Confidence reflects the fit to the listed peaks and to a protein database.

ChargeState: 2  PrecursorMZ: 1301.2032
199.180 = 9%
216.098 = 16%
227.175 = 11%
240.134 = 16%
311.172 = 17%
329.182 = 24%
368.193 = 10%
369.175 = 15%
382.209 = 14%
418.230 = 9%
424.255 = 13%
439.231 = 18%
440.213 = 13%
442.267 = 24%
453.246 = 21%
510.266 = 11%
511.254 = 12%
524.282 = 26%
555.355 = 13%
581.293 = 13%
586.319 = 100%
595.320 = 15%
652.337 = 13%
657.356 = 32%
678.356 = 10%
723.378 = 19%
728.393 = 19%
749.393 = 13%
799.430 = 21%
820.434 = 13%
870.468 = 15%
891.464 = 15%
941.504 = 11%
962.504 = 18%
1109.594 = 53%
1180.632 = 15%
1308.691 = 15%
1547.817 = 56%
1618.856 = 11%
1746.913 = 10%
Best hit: LITNIGSGVGAAPAAGAAPAAAAAAPAAEAK - almost certain, 99%
Mods: none
Monoisotopic mass: 2600.3922 Da
Error: -0.1 ppm
Cleavage: one end was not made by the enzyme
Explained peaks: 418.230: y4; 586.319: y6; 657.356: y7; 728.393: y8; 799.430: y9; 870.468: y10; 941.504: y11; 1109.594: y13; 1180.632: y14; 1308.691: y16; 1547.817: y19; 1618.856: y20; 1746.913: y22; 227.175: b2; 442.267: b4; 555.355: b5; 329.182: y3-H2O; 424.255: b4-H2O; 199.180: a2; 216.098: int. TN; 240.134: int. AAP; 311.172: int. AAPA; 368.193: int. PAAGA; 369.175: int. PAAE; 382.209: int. PAAAA; 439.231: int. PAAGAA; 440.213: int. PAAEA; 453.246: int. PAAAAA

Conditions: The study covers Spodoptera frugiperda and Trichoplusia ni. Peptides were produced with trypsin as the protease. Charge deconvolution was applied to those fragments whose charge was readable.